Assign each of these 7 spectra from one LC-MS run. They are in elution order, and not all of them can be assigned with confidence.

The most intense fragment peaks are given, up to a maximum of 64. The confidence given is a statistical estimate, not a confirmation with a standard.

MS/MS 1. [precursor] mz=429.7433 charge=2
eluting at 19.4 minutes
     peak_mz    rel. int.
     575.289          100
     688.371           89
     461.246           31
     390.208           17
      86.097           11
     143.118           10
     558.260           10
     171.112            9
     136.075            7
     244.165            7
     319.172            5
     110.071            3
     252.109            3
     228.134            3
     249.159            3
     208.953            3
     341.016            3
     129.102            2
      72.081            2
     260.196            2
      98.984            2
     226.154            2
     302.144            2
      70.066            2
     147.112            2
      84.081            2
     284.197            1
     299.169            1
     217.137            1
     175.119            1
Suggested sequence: AVINAASGR, 0.99
Mods: none
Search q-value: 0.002
Taxon: Escherichia coli
Peak labels:
175.119,y1
319.172,y3
390.208,y4
461.246,y5
575.289,y6
688.371,y7
171.112,b2
284.197,b3
302.144,y3-17
558.260,y6-17
143.118,a2
228.134,int IN
299.169,int INA
72.081,V immonium
86.097,L/I immonium

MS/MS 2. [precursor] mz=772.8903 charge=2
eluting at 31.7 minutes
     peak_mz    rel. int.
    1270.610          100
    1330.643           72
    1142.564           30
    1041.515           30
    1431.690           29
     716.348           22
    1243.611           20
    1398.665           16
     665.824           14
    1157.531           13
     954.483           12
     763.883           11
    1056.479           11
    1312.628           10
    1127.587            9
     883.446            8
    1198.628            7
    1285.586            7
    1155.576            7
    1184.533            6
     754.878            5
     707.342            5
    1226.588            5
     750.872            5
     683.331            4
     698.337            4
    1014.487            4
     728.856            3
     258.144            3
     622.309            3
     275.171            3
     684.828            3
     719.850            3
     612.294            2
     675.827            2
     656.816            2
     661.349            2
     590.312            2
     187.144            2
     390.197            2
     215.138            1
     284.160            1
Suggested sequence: unassigned

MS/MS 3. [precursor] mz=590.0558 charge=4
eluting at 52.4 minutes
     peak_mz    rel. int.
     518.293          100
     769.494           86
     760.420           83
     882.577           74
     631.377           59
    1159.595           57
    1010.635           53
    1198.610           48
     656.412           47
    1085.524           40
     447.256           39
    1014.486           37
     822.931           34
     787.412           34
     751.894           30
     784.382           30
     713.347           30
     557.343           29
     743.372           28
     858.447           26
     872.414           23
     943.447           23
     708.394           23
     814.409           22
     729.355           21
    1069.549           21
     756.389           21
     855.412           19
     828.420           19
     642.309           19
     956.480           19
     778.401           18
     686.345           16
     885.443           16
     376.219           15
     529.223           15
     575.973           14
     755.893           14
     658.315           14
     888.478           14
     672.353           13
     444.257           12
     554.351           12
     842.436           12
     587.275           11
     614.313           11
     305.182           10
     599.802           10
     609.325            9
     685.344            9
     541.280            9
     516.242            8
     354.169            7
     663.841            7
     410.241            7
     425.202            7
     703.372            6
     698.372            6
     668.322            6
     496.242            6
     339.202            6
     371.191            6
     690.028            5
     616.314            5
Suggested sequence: GDVQELAAASAK(+57.02)GDVQELAAASAK, 0.70
Peak labels:
305.182,y3
376.219,y4
447.256,y5
518.293,y6
631.377,y7
760.420,y8
888.478,y9
1159.595,y12
751.894,y15^2
787.412,y16^2
822.931,y17^2
858.447,y18^2
529.223,b5
642.309,b6
713.347,b7
784.382,b8
1198.610,b12
599.802,b12^2
778.401,y16-18^2
614.313,a6
756.389,a8
371.191,int QEL

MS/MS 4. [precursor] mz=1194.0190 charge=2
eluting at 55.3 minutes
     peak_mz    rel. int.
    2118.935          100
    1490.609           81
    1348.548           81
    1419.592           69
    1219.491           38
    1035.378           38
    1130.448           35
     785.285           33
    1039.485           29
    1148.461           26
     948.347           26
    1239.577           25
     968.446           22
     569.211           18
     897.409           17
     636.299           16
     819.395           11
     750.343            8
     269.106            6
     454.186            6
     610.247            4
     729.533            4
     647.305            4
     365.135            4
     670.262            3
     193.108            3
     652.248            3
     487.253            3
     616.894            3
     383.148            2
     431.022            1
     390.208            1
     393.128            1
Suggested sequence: HMNADTDYSIAEAAFNKGETAM, 0.99
Mods: none
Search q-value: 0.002
Taxon: Escherichia coli
Peak labels:
636.299,y6
750.343,y7
897.409,y8
968.446,y9
1039.485,y10
2118.935,y20
269.106,b2
383.148,b3
454.186,b4
569.211,b5
670.262,b6
785.285,b7
948.347,b8
1035.378,b9
1148.461,b10
1219.491,b11
1348.548,b12
1419.592,b13
1490.609,b14
365.135,b3-18
652.248,b6-18
1130.448,b10-18

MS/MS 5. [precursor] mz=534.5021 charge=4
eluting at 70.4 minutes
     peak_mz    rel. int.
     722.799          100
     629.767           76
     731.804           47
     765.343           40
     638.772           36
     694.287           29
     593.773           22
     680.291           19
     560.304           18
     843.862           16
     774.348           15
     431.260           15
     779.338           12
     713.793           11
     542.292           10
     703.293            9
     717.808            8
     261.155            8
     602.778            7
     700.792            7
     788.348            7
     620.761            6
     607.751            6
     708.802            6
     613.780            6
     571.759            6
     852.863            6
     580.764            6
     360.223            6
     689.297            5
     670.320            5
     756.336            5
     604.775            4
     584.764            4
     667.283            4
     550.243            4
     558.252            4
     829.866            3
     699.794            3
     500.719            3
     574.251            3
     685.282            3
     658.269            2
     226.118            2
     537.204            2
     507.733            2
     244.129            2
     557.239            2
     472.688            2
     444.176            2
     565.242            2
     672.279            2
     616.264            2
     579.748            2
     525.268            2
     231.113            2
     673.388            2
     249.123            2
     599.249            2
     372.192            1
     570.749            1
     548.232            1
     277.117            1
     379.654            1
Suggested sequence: EFLENYLLTDEGLEAVNK, carrying a calcium ion in place of two protons (+37.947 Da) at an undetermined site, 0.40
Peak labels:
261.155,y2
360.223,y3
431.260,y4
560.304,y5
673.388,y6
557.239,y10^2
613.780,y11^2
670.320,y12^2
277.117,b2
244.129,y2-17
542.292,y5-18
548.232,y10-18^2
604.775,y11-18^2
372.192,b3-18
616.264,b5-17
249.123,a2

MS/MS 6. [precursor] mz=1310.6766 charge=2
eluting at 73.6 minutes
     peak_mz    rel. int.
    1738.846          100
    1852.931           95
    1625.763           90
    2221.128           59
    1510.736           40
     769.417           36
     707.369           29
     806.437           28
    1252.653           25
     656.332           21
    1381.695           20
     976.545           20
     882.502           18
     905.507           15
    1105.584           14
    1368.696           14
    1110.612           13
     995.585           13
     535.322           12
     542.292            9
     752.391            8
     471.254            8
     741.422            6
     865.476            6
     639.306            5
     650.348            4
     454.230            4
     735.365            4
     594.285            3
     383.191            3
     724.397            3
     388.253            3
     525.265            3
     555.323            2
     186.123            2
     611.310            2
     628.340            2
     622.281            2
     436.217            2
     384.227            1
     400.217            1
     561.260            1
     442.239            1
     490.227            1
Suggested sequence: (+57.02)-DVKAANILLDEEFEAVVGDFGLAK, 0.35; or DVK(+57.02)AANILLDEEFEAVVGDFGLAK, 0.30; or D(+57.02)VKAANILLDEEFEAVVGDFGLAK, 0.05
Localization is not certain.
Peak labels for the leading candidate:
388.253,y4
535.322,y5
650.348,y6
707.369,y7
806.437,y8
905.507,y9
976.545,y10
1105.584,y11
1252.653,y12
1381.695,y13
1510.736,y14
1625.763,y15
1738.846,y16
2221.128,y21
400.217,b3
471.254,b4
542.292,b5
656.332,b6
769.417,b7
882.502,b8
995.585,b9
1110.612,b10
1368.696,b12
383.191,b3-17
454.230,b4-17
525.265,b5-17
639.306,b6-17
752.391,b7-17
865.476,b8-17
628.340,a6
741.422,a7

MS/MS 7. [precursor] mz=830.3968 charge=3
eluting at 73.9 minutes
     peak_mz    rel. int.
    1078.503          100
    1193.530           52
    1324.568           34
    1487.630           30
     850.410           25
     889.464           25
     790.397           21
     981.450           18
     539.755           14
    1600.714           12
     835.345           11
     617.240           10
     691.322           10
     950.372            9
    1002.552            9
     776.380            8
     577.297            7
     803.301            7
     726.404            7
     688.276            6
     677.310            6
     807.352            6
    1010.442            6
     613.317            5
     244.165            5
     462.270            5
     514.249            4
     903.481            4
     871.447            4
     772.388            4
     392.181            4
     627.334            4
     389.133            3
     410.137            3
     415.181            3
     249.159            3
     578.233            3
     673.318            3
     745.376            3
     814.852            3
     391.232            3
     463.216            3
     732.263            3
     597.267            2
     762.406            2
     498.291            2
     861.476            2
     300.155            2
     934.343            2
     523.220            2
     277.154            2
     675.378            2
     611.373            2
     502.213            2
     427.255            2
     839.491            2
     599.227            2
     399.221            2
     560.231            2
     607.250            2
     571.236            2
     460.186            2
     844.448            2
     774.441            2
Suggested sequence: LYDALDVVLYMDPMC(+57.02)LDAFPK, 0.99
Mods: carbamidomethylation on C15
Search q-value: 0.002
Taxon: Schistosoma japonicum
Peak labels:
244.165,y2
391.232,y3
462.270,y4
577.297,y5
850.410,y7
981.450,y8
1078.503,y9
539.755,y9^2
1193.530,y10
597.267,y10^2
1324.568,y11
1487.630,y12
1600.714,y13
277.154,b2
392.181,b3
463.216,b4
691.322,b6
790.397,b7
889.464,b8
1002.552,b9
673.318,b6-18
772.388,b7-18
871.447,b8-18
249.159,a2
762.406,a7
300.155,int DAL
389.133,int PMC(+57.02)
399.221,int ALDV
410.137,int YMD
415.181,int DALD
427.255,int LDVV
460.186,int C(+57.02)LDA
502.213,int PMC(+57.02)L
523.220,int LYMD
617.240,int PMC(+57.02)LD
688.276,int PMC(+57.02)LDA

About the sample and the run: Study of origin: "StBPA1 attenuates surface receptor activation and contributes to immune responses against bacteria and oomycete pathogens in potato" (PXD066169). This one is from Solanum tuberosum. Sample details: material: recombinant protein (GST-StBPA) in vitro kinase reaction; treatment: MBP-StBAK1 kinase domain. Protein digestion was performed with trypsin. The experiment used Q Exactive as its mass spectrometer.